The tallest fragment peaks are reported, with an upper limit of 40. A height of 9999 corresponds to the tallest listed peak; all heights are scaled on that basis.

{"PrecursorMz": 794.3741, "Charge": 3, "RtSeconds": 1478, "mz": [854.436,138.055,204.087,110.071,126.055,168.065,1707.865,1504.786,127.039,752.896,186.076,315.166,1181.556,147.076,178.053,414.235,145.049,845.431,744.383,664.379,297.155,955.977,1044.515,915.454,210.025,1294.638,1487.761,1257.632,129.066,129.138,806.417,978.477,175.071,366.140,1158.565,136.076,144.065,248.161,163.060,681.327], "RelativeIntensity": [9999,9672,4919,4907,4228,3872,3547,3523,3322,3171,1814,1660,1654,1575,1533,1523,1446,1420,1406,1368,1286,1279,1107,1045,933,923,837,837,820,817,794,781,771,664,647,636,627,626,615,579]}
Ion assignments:
Y1^2	854.436
HexNAc fragment oxonium	138.055
HexNAc oxonium	204.087
imm. H	110.071
HexNAc-2H2O oxonium	168.065
Y1	1707.865
Y0	1504.786
Y0^2	752.896
HexNAc-H2O oxonium	186.076
b3	315.166
b4	414.235
b6	664.379
b3-H2O	297.155
Y2^2	955.977
b10	1044.515
b12	1257.632
y9	978.477
HexHexNAc oxonium	366.140
b11	1158.565
HexNAc fragment oxonium	144.065
y2	248.161
What it could be:
  VSQVLHEGGHNVTK, glycosylated (about 876 Da of glycan, composition uncertain) | 90%
Precursor neutral mass: 2380.100 Da

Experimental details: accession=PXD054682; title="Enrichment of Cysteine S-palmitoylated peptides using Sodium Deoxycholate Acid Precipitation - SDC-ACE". Species in the dataset: Acyrthosiphon pisum and Mus musculus. Sample details: material: tissue membrane protein fraction (pooled TMT mix of six tissues); tmt channels: kidney, heart, brain, liver, brown adipose tissue, white adipose tissue (2 replicates each), tissue mixture; extract: SDC-ACE enriched de-palmitoylated peptides; method: TMTpro labelling, high pH RP fractionation, Orbitrap Exploris 480, HCD; fraction: high pH fraction 03. Digest: trypsin. Fragmentation = HCD.